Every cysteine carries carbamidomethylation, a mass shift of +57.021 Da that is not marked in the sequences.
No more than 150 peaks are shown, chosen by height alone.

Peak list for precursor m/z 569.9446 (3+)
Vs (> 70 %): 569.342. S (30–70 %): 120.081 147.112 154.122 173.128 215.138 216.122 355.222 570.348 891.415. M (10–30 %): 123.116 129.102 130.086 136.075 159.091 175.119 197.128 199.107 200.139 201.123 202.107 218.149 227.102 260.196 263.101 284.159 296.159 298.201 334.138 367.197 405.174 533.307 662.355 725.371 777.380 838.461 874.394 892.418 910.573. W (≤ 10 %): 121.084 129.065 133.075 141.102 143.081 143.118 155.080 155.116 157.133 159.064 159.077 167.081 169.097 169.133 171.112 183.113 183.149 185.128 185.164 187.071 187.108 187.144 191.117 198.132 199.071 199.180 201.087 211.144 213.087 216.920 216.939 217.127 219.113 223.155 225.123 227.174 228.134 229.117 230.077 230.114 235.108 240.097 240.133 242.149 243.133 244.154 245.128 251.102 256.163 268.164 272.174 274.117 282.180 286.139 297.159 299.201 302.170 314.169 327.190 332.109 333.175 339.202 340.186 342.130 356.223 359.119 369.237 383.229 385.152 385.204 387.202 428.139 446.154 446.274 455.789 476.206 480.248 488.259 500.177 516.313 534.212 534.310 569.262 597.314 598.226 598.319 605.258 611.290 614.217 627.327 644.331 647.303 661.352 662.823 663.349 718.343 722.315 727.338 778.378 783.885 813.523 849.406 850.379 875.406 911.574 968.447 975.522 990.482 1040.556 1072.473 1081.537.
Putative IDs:
1) EIAAFDAVNDESWLK: confident, 99%
Mods: none | Elemental formula: C77H114N18O26 | Error: -1.9 ppm | Backbone bonds with an ion: 12 of 14
Labelled peaks:
y1 147.112
y2 260.196
y3 446.274
y4 533.307
y5 662.355
y6 777.380
y7 891.415
y8 990.482
b2 243.133
b3 314.169
b4 385.204
b6 647.303
b7 718.343
y1-H2O 129.102
y1-NH3 130.086
y5-H2O 644.331
y7-NH3 874.394
b2-H2O 225.123
b3-H2O 296.159
b4-H2O 367.197
a2 215.138
internal DAV 286.139
internal DES 332.109
internal AFD 334.138
internal NDE 359.119
internal SWL 387.202
internal AAFD 405.174
internal NDES 446.154
Imm-F 120.081
Imm-W 159.091
Imm-F 13C 121.084
y4 13C 534.310
y6 13C 778.378
y7 13C 892.418
Probable co-eluting peptide: AALEDSFHLQQFFR [z=3] - b2 143.081, y1 175.119, b3 256.163, y4 597.314, y5 725.371, y6 838.461

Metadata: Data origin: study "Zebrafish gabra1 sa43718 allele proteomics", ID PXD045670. Sample organism: Danio rerio. Experimental condition: material: whole brain homogenate. Cleaved with trypsin. These spectra were measured on Q Exactive.